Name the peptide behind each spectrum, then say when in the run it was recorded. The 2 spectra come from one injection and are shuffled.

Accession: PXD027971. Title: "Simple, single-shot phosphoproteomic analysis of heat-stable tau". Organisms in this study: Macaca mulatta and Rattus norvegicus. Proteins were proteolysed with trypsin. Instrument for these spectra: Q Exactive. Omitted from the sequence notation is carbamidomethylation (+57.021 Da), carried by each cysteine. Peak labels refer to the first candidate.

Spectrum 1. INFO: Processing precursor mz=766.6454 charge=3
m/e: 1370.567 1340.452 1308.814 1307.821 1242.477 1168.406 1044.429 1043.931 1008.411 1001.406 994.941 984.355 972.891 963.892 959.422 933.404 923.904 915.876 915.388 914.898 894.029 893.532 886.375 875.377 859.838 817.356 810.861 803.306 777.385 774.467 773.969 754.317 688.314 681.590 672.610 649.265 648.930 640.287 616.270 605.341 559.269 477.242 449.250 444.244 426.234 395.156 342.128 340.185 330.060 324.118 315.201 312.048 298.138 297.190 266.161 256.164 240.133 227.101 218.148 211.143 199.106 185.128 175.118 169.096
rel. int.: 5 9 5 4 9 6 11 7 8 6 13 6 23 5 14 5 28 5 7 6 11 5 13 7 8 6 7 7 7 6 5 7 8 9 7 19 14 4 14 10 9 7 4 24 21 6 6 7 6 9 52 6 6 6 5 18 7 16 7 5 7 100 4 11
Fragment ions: 218.148: y2 | 315.201: y3 | 444.244: y4 | 559.269: y5 | 688.314: y6 | 817.356: y7 | 984.355: y8 | 681.590: y17+++ | 185.128: b2 | 256.164: b3 | 297.190: y3-H2O | 426.234: y4-H2O | 886.375: y8-H3PO4 | 1001.406: y9-H3PO4 | 1168.406: y10-H3PO4 | 1340.452: y12-H3PO4 | 803.306: y14-H3PO4++ | 859.838: y15-H3PO4++ | 972.891: y17-H3PO4++ | 1008.411: y18-H3PO4++ | 1043.931: y19-H3PO4++ | 169.096: int. AP | 199.106: int. PE-CO | 227.101: int. PE | 240.133: int. AAP | 266.161: int. HK | 298.138: int. APE | 324.118: int. DEP-H2O | 340.185: int. PEL | 342.128: int. DEP | 477.242: int. PELH | 605.341: int. PELHK | 1044.429: y19-H3PO4++ isotope
Rank 1: IAAPELHKGDS[+79.9663]DS[+79.9663]EEDEPAK, very strong, 99%
Recorded at 60.6 min

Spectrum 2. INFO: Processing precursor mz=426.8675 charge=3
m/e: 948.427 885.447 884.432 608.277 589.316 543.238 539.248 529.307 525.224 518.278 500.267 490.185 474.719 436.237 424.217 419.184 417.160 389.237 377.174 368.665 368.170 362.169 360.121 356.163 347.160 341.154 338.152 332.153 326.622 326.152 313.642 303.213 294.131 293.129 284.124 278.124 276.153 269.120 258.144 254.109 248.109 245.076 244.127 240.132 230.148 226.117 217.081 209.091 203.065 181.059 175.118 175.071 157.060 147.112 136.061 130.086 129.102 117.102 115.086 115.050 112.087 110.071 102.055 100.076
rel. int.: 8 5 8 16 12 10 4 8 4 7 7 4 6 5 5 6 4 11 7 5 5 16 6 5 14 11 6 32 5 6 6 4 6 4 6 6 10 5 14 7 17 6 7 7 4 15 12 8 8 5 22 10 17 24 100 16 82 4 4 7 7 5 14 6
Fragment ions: 147.112: y1 | 276.153: y2 | 389.237: y3 | 518.278: y4 | 589.316: y5 | 948.427: y8 | 474.719: y8++ | 203.065: b2 | 543.238: b5 | 129.102: y1-H2O | 130.086: y1-NH3 | 258.144: y2-H2O | 500.267: y4-H2O | 884.432: y8-CH4SO | 525.224: b5-H2O | 175.071: a2 | 360.121: int. PDM[+15.9949] | 102.055: Imm-E
Rank 1: SDKPDM[+15.9949]AEIEK, very strong, 99%
Recorded at 37.1 min